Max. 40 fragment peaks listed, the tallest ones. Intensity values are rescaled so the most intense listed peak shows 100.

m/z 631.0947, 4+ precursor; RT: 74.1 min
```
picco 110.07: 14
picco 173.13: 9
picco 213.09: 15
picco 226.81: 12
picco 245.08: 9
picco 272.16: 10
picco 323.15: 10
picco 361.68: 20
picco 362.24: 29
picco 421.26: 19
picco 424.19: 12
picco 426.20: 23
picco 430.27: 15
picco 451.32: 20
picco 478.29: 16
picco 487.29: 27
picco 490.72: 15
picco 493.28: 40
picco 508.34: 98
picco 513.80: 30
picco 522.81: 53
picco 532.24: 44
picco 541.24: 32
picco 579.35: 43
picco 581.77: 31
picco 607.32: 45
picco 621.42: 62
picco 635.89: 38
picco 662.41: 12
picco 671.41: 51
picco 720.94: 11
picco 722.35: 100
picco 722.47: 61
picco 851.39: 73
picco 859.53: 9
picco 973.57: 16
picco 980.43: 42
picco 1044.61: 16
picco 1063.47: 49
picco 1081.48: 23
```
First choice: [TMTpro]-GMNDEETVALIAGGHTLGK[TMTpro] (0.99)
Mods: a TMTpro tag on the N-terminus and a TMTpro tag on K19 | Precursor mass error: -0.2 ppm | Bond coverage: 17 of 18 | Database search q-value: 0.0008 | Peptide ends: one end was not made by the enzyme
Annotation:
```
picco 110.07: 14 imm. H
picco 173.13: 9 unassigned
picco 213.09: 15 unassigned
picco 226.81: 12 unassigned
picco 245.08: 9 int DE
picco 272.16: 10 int TVA
picco 323.15: 10 int AGGH
picco 361.68: 20 unassigned
picco 362.24: 29 b1
picco 421.26: 19 y5-H2O^2
picco 424.19: 12 unassigned
picco 426.20: 23 unassigned
picco 430.27: 15 y5^2
picco 451.32: 20 y1
picco 478.29: 16 y7-H2O^2
picco 487.29: 27 y7^2
picco 490.72: 15 unassigned
picco 493.28: 40 b2
picco 508.34: 98 y2
picco 513.80: 30 y8-H2O^2
picco 522.81: 53 y8^2
picco 532.24: 44 unassigned
picco 541.24: 32 unassigned
picco 579.35: 43 y9^2
picco 581.77: 31 unassigned
picco 607.32: 45 b3
picco 621.42: 62 y3
picco 635.89: 38 y10^2
picco 662.41: 12 y11-H2O^2
picco 671.41: 51 y11^2
picco 720.94: 11 y12^2
picco 722.35: 100 b4
picco 722.47: 61 y4
picco 851.39: 73 b5
picco 859.53: 9 y5
picco 973.57: 16 y7
picco 980.43: 42 b6
picco 1044.61: 16 y8
picco 1063.47: 49 b7-H2O
picco 1081.48: 23 b7
```

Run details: The enzyme used for digestion was trypsin. What were the spectra measured on? Orbitrap Fusion Lumos.